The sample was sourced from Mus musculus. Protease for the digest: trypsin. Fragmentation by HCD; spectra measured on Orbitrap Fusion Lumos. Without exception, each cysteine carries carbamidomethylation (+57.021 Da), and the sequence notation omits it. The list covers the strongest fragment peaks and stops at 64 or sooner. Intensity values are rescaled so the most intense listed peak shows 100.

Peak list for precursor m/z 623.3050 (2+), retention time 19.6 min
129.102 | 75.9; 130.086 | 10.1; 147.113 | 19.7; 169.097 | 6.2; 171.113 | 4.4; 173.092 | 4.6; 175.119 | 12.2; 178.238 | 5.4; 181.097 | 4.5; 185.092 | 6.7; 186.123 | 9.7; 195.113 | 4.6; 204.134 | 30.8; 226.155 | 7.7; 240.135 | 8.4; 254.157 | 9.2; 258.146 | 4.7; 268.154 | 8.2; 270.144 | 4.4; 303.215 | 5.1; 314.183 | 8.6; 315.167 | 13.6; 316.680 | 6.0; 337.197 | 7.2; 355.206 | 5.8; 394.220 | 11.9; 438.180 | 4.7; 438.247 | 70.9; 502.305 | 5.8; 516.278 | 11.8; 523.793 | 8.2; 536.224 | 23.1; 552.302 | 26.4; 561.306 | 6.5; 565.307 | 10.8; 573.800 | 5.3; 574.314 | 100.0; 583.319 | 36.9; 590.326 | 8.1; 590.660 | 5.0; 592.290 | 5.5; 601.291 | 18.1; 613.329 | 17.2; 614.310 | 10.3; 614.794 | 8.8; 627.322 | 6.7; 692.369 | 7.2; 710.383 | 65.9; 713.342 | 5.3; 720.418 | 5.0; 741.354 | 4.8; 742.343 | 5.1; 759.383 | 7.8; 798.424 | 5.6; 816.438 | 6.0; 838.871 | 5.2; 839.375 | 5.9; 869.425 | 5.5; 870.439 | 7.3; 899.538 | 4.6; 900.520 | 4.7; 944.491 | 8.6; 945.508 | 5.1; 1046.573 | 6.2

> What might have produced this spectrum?
TPRT(+79.97)PPPSQGK, probability 0.95

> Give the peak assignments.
[(129.102, "y1-H2O"), (130.086, "y1-NH3"), (147.113, "y1"), (171.113, "a2"), (181.097, "b2-H2O"), (185.092, "int(PS)"), (186.123, "y2-H2O"), (195.113, "int(PP)"), (204.134, "y2"), (268.154, "b5-H3PO4++"), (314.183, "y3-H2O"), (315.167, "y3-NH3"), (316.680, "b6-H3PO4++"), (337.197, "b3-H2O"), (355.206, "b3"), (438.247, "b4-H3PO4"), (516.278, "y5"), (523.793, "y10-H3PO4++"), (536.224, "b4"), (574.314, "p-H3PO4++"), (613.329, "y6"), (614.794, "p-NH3++"), (692.369, "y7-H2O"), (710.383, "y7"), (816.438, "b8-H3PO4"), (944.491, "b9-H3PO4"), (1046.573, "y10-H3PO4")]